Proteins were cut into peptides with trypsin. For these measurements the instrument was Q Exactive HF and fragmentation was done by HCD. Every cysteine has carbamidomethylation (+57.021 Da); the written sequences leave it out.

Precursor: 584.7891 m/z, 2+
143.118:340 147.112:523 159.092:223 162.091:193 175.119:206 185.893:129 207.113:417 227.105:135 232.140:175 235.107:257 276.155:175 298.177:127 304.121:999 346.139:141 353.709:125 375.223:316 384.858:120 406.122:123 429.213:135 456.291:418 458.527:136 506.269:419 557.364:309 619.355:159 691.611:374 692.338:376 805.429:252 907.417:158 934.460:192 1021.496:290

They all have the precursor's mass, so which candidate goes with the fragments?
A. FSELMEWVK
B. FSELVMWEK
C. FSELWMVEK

C - FSELWMVEK.

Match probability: 99%
Fragment annotation: y1 = 147.112, immonium W = 159.092, a2 = 207.113, b2 = 235.107, y2 = 276.155, b3-H2O = 346.139, y3 = 375.223, int(ELW) = 429.213, y4 = 506.269, y5 = 692.338, y6 = 805.429, y7 = 934.460, y8 = 1021.496